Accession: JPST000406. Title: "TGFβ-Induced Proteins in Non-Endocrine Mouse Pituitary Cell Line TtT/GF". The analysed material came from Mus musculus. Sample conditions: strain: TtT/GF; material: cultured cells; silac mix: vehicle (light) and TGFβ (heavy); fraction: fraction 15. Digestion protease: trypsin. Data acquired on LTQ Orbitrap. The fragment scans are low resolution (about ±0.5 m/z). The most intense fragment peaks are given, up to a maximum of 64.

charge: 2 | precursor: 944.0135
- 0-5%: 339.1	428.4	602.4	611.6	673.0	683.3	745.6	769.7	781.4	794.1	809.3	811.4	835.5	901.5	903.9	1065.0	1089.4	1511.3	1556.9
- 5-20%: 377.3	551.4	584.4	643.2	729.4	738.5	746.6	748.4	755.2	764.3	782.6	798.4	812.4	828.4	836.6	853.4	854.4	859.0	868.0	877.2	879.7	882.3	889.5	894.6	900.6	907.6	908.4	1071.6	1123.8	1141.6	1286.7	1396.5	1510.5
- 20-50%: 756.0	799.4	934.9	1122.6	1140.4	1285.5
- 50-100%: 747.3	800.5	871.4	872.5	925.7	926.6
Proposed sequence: EK[Label:13C(6)]LPQPVQVDPVTHC[Carbamidomethyl]K[Label:13C(6)], probability 0.99
Elemental formula: C70[13C]12H135N23O25S | Theoretical neutral mass: 1886.0123 Da | Precursor mass error: +0.1 ppm | Intensity explained: 40% | Bonds covered: 8 of 15 | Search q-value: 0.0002 | Protein: Integrin beta-1 (Itgb1, P09055) | Taxon: Mus musculus | Precursor neutral mass: 1886.012 Da
Assignments: 377.3 (b3) | 551.4 (y4) | 584.4 (b5-H2O) | 602.4 (b5) | 643.2 (y11++) | 729.4 (y6-H2O) | 747.3 (y6) | 748.4 (y6 isotope) | 756.0 (y13++) | 781.4 (b7-NH3) | 798.4 (b7) | 812.4 (y14++) | 868.0 (b15++) | 879.7 (y15++) | 934.9 (p-H2O++) | 1071.6 (y9-H2O) | 1089.4 (y9) | 1122.6 (b10-H2O) | 1140.4 (b10) | 1141.6 (b10 isotope) | 1285.5 (y11) | 1510.5 (y13) | 1511.3 (y13 isotope) | 1556.9 (b14-H2O)